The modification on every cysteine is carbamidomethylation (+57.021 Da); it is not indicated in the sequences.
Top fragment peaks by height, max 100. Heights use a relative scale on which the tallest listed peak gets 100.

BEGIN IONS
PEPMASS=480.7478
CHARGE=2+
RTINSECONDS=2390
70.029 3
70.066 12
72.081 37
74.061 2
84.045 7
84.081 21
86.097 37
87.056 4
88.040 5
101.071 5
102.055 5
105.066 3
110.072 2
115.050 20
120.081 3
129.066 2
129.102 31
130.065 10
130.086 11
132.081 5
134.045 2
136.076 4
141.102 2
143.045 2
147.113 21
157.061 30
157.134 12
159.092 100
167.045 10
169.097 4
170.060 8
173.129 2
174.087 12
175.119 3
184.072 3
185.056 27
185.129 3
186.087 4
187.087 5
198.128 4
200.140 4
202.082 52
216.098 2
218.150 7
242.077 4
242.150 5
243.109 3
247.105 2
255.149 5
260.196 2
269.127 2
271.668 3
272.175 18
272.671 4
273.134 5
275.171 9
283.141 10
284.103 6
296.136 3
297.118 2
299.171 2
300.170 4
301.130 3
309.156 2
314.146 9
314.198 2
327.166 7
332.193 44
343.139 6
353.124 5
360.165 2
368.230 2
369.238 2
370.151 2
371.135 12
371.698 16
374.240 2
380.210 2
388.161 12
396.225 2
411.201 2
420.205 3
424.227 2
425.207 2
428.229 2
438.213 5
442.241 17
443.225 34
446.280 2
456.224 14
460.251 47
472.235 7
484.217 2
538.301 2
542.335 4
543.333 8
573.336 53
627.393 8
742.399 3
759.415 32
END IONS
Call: SNWIQGGAK
Probability correct: 99%
PTMs: none | Error: -1.5 ppm | Backbone bonds with an ion: 7 of 8 | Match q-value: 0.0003 | Order not fixed by the main ion series: S1-N2
Peaks accounted for:
  84.045 imm. Q-NH3
  84.081 imm. K-NH3
  86.097 imm. L/I
  87.056 imm. N
  101.071 imm. Q
  115.050 internal GG
  129.066 internal GA
  129.102 y1-H2O
  130.086 y1-NH3
  147.113 y1
  159.092 imm. W
  174.087 a2
  184.072 b2-H2O
  185.056 b2-NH3
  186.087 internal QG
  200.140 y2-H2O
  202.082 b2
  218.150 y2
  242.150 internal IQ
  243.109 internal QGG
  272.175 internal WI-CO
  273.134 internal NW-CO
  275.171 y3
  299.171 internal IQG
  300.170 internal WI
  301.130 internal NW
  314.146 internal QGGA
  332.193 y4
  360.165 a3
  370.151 b3-H2O
  371.135 b3-NH3
  371.698 y7-NH3++
  380.210 y7++
  388.161 b3
  428.229 internal WIQ
  443.225 y5-NH3
  460.251 y5
  472.235 precursor-NH3++
  484.217 b4-NH3
  573.336 y6
  759.415 y7

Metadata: Taxon: Segatella baroniae B14. Prevotella bryantii B14 was grown anaerobically with or without monensin (ethanol vehicle control) and sampled over 72 h for label-free proteomics. The design compares monensin-treated and control cultures across time points, with triplicate cultures. Sample conditions: strain: B14; material: cells; medium: M2-B. Enzyme: trypsin. Which instrument and fragmentation? Q Exactive HF and HCD.